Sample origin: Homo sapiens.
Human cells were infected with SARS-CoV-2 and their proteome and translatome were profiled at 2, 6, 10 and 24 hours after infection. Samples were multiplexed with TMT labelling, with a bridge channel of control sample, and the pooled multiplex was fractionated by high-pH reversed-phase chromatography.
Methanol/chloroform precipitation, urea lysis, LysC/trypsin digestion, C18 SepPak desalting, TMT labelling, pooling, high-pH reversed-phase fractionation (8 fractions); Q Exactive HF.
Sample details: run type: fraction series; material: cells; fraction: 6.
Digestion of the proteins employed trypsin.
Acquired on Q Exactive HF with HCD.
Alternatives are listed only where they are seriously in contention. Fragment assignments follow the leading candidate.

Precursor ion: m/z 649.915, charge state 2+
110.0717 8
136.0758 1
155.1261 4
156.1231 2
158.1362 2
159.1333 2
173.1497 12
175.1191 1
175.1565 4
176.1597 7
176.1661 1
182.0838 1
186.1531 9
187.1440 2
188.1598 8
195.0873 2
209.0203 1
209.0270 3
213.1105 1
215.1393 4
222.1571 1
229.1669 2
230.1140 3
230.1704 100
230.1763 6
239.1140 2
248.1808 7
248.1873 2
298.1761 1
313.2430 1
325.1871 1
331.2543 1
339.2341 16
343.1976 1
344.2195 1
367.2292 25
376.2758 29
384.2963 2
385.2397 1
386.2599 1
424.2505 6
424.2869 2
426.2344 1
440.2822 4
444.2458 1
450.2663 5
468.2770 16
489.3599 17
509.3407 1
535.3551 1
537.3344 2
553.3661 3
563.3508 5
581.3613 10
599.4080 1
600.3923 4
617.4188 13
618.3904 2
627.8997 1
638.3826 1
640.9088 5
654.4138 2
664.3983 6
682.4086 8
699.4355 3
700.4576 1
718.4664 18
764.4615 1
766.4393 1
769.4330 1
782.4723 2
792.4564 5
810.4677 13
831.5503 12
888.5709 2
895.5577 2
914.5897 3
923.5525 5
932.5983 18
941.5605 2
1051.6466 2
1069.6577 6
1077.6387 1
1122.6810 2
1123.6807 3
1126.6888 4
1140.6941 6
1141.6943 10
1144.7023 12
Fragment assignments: 376.2758 (y1), 489.3599 (y2), 617.4188 (y3), 718.4664 (y4), 831.5503 (y5), 932.5983 (y6), 367.2292 (b1), 468.2770 (b2), 581.3613 (b3), 682.4086 (b4), 810.4677 (b5), 923.5525 (b6), 599.4080 (y3-H2O), 600.3923 (y3-NH3), 700.4576 (y4-H2O), 914.5897 (y6-H2O), 450.2663 (b2-H2O), 563.3508 (b3-H2O), 664.3983 (b4-H2O), 792.4564 (b5-H2O), 339.2341 (a1), 440.2822 (a2), 553.3661 (a3), 654.4138 (a4), 782.4723 (a5), 895.5577 (a6), 640.9088 (p-H2O^2+), 187.1440 (TL-CO internal), 215.1393 (TL internal), 230.1140 (TQ internal), 325.1871 (LTQ-H2O internal), 343.1976 (LTQ internal), 444.2458 (TLTQ internal), 110.0717 (immonium H), 230.1704 (cleaved tag)
Putative peptide: (tmt)-HTLTQIK(tmt) - near certain
Cleavages seen: 6 of 6
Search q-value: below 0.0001
Neutral mass: 1297.815 Da